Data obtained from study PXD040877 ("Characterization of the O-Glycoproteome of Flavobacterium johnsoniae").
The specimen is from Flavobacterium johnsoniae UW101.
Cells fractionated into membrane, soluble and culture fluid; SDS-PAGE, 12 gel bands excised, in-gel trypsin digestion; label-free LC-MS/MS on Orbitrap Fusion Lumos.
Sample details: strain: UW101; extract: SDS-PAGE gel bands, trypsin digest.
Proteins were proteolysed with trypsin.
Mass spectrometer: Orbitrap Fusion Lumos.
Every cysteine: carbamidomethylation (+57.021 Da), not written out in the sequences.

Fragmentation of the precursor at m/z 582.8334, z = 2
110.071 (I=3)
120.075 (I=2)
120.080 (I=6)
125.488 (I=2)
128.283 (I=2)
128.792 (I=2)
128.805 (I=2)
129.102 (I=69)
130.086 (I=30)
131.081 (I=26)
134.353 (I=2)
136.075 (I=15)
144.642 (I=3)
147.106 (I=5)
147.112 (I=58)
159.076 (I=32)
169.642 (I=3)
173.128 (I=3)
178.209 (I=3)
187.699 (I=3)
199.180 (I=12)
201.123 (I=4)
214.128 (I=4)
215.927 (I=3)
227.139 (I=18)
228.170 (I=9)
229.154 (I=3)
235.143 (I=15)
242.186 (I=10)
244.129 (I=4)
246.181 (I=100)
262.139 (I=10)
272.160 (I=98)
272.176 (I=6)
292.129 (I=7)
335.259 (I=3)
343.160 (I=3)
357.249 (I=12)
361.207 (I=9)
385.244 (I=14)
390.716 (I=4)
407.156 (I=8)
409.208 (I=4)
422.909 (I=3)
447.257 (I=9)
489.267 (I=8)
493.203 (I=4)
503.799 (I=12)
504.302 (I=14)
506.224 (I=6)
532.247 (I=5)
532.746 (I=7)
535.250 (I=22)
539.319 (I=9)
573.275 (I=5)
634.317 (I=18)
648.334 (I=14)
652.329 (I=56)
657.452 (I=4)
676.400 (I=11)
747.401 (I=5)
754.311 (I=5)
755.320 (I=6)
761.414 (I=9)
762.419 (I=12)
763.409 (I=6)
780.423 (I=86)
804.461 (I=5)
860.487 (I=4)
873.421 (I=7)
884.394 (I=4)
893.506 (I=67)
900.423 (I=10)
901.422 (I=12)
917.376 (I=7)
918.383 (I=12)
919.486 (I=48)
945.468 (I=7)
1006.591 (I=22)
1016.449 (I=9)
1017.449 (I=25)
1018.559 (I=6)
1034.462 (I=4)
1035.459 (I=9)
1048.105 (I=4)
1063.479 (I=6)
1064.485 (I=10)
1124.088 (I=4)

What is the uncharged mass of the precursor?
1163.652 Da, which is the difference m/z − 1.00728 multiplied by 2.

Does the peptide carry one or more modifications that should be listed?
None to report.

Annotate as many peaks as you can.
y1-H2O+	129.102
y1-NH3+	130.086
a2+	131.081
Y immonium	136.075
y1+	147.112
b2+	159.076
y2-H2O+	228.170
y2-NH3+	229.154
int(IK)	242.186
y2+	246.181
b3+	272.160
int(YQ)	292.129
int(QDV)	343.160
a4+	357.249
y3+	361.207
b4+	385.244
y6++	390.716
int(YQD)	407.156
y7++	447.257
y4+	489.267
y8++	503.799
y8++ isotope	504.302
int(YQDV)	506.224
int(KYQD)	535.250
y9++	539.319
y5-H2O+	634.317
y5+	652.329
b6+	676.400
y6-H2O+	762.419
y6+	780.423
b7+	804.461
y7+	893.506
b8+	919.486
y8+	1006.591
b9+	1018.559

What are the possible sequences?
{"SALIKYQDVK": "99%"}

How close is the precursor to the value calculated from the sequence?
The m/z should be 582.8348 in theory, so the error is -2.4 ppm.

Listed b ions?
b2, b3, b4, b6, b7, b8 and b9.

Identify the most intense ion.
The m/z 246.181 peak is y2+, meaning the last 2 residues (VK), charge 1+.

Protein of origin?
MotA/TolQ/ExbB proton channel (Fjoh_0493, A5FMP4), residues 134 to 143.